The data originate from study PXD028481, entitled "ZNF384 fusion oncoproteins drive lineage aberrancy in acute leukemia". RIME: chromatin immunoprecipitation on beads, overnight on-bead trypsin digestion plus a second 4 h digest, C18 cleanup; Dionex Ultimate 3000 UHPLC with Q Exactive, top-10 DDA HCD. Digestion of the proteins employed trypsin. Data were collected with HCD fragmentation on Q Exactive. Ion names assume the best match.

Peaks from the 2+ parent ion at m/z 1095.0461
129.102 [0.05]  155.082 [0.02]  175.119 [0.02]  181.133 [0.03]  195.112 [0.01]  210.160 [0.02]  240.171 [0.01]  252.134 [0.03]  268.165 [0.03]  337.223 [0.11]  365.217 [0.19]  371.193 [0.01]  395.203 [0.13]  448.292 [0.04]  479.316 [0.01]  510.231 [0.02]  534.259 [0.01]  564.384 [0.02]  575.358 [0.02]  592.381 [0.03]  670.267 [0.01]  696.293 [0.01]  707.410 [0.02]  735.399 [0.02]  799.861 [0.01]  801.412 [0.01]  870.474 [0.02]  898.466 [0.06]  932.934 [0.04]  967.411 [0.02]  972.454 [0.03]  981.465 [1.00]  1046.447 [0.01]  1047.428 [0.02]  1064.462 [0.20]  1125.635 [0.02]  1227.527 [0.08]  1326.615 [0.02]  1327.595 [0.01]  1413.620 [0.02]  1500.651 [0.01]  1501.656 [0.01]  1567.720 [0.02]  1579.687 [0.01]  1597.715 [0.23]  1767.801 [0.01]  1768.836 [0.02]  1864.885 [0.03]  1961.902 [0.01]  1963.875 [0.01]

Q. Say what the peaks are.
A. 175.119: y1 | 395.203: y3 | 510.231: y4 | 696.293: y6 | 967.411: y9 | 1064.462: y10 | 1227.527: y11 | 1326.615: y12 | 1413.620: y13 | 1500.651: y14 | 1597.715: y15 | 1767.801: y17 | 1864.885: y18 | 932.934: y18²⁺ | 1961.902: y19 | 981.465: y19²⁺ | 592.381: b6 | 1125.635: b11 | 1046.447: y10-H2O | 1047.428: y10-NH3 | 1579.687: y15-H2O | 972.454: y19-H2O²⁺ | 210.160: b2-H2O | 575.358: b6-NH3 | 564.384: a6 | 155.082: internal PG | 195.112: internal PP | 252.134: internal PPG | 268.165: internal PGL | 365.217: internal PPGL | 371.193: internal PSSV | 534.259: internal PSSVY | 1501.656: y14 13C

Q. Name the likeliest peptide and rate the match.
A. KVPPGLPSSVYPPSSGEDYGR (prob. 99%)

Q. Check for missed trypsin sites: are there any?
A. Yes, 1: after K1.

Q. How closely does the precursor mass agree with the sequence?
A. Compared with the calculated m/z (1095.0473), the error amounts to -1.1 ppm.

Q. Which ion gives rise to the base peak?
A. Ion y19²⁺ is the peak at m/z 981.465: the last 19 residues (PPGLPSSVYPPSSGEDYGR), charge 2+.

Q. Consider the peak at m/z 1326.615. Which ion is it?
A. Ion: y12. m/z: 1326.615. Corresponds to the last 12 residues (VYPPSSGEDYGR), charge 1+.